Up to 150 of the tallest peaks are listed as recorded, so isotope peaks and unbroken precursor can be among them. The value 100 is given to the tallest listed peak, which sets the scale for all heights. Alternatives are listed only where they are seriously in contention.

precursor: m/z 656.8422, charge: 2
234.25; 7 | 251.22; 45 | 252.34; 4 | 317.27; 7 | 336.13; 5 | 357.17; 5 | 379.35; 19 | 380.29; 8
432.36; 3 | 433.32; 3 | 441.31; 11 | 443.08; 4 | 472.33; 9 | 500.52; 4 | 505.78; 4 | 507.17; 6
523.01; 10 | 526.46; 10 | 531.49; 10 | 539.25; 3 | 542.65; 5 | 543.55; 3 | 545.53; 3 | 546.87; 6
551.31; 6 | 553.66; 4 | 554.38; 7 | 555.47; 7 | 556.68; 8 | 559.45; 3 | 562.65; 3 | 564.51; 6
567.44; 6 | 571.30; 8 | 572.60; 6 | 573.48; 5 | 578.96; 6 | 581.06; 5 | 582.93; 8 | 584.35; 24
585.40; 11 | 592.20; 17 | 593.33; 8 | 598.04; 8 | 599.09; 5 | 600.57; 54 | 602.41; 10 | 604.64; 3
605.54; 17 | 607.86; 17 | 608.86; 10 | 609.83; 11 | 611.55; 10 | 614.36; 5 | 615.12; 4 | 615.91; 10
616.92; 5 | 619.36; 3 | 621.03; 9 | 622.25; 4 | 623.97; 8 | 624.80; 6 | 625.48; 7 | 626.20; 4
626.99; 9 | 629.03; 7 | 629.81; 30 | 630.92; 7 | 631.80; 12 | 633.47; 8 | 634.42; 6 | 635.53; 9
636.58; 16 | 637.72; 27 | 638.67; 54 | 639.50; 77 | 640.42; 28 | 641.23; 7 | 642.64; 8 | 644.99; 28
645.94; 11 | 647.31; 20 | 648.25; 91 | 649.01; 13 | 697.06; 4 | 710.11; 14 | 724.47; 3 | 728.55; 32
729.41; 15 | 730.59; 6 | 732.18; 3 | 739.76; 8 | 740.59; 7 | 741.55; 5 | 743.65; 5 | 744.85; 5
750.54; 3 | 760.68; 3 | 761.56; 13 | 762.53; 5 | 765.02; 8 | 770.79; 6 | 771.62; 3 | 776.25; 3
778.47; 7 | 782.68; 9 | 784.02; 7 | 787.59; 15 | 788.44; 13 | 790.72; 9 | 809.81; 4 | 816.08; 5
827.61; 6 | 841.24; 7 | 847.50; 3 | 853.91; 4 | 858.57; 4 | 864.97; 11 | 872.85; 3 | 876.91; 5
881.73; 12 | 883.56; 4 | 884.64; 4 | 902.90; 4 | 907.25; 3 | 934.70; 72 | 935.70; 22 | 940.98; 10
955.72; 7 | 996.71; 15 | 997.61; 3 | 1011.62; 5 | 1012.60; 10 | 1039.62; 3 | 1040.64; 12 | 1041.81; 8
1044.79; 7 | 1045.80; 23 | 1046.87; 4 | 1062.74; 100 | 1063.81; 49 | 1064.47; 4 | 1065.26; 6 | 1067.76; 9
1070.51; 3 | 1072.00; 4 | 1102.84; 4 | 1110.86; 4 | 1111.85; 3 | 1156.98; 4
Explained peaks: 317.27 y(3) +AAR, 432.36 y(4) +D, 531.49 y(5) +V, 602.41 y(6) +A, 787.59 y(8) +QG, 934.70 y(9) +F, 1062.74 y(10) +Q, 600.57 y(11)++ +H, 251.22 b(2) +LH, 379.35 b(3) +Q, 526.46 b(4) +F, 782.68 b(7) +QGA, 881.73 b(8) +V, 996.71 b(9) +D, 1067.76 b(10) +A, 636.58 b(5)-H2O, 648.25 prec-H2O++, 935.70 y(9) M+1, 997.61 b(9) M+1, 1063.81 y(10) M+1
Assignment: LHQFQGAVDAAR
Confidence: 99%
Close rivals: nothing close
Modifications: none | Formula: C57H89N19O17 | Precursor mass error: +1.1 ppm | Intensity explained: 34%

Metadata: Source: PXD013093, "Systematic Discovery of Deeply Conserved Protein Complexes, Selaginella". Biological source: Selaginella moellendorffii. Sample details: run type: fraction series; material: green tissue; extract: native protein extract, size exclusion chromatography; fraction: SEC fraction 03. Proteolytic enzyme: trypsin. Acquired on Orbitrap Fusion Lumos. Fragment masses are of low resolution, good to about 0.5 m/z.